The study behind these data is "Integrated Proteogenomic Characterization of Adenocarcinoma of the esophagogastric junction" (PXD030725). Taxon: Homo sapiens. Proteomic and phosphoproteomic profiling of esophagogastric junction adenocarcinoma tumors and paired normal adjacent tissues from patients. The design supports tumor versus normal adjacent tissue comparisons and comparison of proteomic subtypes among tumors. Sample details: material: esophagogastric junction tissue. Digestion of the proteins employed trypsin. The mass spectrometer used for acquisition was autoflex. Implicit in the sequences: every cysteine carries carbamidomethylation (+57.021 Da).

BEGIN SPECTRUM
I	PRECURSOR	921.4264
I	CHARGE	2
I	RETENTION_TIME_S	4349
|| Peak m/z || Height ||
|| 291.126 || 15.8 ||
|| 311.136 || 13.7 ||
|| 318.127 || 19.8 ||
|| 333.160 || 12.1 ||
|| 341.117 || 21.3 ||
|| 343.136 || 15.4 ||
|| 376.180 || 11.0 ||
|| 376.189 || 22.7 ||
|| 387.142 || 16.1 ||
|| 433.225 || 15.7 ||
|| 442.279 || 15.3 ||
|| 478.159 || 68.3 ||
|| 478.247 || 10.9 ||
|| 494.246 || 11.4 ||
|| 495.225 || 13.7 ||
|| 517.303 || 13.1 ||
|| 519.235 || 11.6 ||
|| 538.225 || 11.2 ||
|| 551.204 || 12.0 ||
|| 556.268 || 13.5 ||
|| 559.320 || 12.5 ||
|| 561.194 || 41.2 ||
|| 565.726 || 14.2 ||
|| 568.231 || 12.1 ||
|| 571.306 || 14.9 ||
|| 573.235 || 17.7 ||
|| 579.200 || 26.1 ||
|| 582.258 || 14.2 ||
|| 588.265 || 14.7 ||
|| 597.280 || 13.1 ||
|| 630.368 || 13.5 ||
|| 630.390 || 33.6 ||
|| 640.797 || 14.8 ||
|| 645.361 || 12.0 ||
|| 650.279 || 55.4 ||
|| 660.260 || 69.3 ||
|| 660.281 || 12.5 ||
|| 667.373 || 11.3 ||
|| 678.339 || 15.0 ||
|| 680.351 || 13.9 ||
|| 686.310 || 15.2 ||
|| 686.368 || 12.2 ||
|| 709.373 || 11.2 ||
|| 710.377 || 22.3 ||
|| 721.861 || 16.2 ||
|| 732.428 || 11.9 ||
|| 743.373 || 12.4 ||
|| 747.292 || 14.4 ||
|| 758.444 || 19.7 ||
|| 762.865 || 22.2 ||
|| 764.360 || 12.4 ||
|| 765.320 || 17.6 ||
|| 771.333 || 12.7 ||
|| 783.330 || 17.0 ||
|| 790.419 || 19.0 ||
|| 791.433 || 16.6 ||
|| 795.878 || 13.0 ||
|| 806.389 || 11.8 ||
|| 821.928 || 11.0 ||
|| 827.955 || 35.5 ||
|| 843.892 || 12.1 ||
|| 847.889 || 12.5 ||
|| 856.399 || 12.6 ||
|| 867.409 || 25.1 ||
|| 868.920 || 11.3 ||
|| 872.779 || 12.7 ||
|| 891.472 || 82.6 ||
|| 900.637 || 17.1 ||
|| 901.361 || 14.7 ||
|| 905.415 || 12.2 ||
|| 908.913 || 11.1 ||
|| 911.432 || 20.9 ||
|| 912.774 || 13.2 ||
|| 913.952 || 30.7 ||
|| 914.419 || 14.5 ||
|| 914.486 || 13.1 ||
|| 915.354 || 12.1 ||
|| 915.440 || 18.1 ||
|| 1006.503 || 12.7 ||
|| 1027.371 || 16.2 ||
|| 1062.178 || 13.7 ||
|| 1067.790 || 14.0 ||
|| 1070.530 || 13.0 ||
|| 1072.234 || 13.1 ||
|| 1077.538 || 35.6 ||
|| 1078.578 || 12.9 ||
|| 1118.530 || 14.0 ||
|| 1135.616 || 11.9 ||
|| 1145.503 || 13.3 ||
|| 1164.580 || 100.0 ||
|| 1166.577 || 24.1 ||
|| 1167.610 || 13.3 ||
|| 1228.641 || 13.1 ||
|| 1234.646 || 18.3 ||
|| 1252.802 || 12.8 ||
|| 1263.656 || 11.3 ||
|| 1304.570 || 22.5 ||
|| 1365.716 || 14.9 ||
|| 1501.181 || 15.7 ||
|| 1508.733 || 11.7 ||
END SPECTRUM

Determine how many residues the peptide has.
14 residues.

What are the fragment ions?
318.127 b2
478.159 b3
517.303 y4
551.204 a4
561.194 b4-18
579.200 b4
630.390 y5
660.260 b5-18
747.292 b6-18
762.865 y12^2+
765.320 b6
790.419 y6
891.472 y7
1077.538 y8
1164.580 y9
1263.656 y10

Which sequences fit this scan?
MWCTVSWTCLQTIR
Chance of being right: 99%

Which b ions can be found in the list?
b2, b3, b4 and b6.

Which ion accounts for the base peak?
You are looking at y9 at m/z 1164.580, which corresponds to the last 9 residues (SWTCLQTIR), charge 1+.

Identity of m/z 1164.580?
The ion y9 accounts for m/z 1164.580: the last 9 residues (SWTCLQTIR), charge 1+.